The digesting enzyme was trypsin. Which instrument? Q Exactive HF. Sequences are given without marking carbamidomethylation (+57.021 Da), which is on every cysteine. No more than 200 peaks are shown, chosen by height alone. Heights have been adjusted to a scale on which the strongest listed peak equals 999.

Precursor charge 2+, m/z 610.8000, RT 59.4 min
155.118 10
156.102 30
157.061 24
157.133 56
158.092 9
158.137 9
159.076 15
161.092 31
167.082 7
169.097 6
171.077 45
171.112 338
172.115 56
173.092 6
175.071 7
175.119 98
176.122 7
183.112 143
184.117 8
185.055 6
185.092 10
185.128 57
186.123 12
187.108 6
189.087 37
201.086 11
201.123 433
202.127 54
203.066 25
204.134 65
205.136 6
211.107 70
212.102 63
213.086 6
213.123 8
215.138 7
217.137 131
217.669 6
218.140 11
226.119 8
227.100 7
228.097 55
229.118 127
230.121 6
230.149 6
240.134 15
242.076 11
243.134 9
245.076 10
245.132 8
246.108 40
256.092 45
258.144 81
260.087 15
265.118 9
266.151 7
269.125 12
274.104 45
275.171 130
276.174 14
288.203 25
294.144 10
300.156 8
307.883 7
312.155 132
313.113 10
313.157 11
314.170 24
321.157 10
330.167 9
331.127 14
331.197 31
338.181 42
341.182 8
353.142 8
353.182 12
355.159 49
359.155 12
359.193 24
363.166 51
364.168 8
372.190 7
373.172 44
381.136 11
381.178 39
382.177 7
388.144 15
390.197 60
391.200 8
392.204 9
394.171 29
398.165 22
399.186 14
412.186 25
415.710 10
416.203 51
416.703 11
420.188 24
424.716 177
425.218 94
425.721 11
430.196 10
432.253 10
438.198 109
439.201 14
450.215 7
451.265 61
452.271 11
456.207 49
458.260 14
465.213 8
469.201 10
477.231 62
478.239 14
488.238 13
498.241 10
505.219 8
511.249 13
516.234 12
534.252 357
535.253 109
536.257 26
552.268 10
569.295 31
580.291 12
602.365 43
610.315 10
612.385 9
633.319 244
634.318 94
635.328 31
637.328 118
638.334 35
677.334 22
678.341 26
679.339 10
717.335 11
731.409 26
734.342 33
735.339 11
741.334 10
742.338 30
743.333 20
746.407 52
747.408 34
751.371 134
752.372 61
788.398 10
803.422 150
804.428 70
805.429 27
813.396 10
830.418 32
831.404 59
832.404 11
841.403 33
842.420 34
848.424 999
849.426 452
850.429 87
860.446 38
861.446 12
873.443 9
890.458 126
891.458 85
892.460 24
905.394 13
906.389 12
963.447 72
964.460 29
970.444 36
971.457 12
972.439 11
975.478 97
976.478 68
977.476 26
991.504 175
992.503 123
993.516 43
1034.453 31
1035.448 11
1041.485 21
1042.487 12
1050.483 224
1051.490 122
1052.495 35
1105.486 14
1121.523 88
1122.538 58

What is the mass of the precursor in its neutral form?
The neutral mass is 1219.585 Da, from (m/z − 1.00728) × 2.

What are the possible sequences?
VASDPNGELYR (99%)

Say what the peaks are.
y7 (848.42), y7 iso1 (849.43), b2 (171.11), y9 (1050.48), y7^2 (424.72), y6 (751.37), y9 iso1 (1051.49), y5 (637.33), y1 (175.12), y7^2 iso1 (425.22), y10 (1121.52), y7 iso2 (850.43), b3 (258.14), y8 (963.45), y6 iso1 (752.37), y3 (451.27), y7-17 (831.40), b2 iso1 (172.12), y7-17^2 (416.20), b4-18 (355.16), internal ASD (274.10), internal ASD-18 (256.09), b4 (373.17), y2 (338.18), y5 iso1 (638.33), y9 iso2 (1052.50), y6-17 (734.34), y7-18 (830.42), internal PNGE (398.17), b3-18 (240.13), internal PNGEL (511.25), internal PNG (269.13), y6-17 iso1 (735.34), y7^2 iso2 (425.72), y7-17^2 iso1 (416.70), y7-17 iso1 (832.40), y3 iso1 (452.27), y2-17 (321.16), y7-18^2 (415.71), y1-17 (158.09), internal GEL (300.16), y1 iso1 (176.12), a3 (230.15)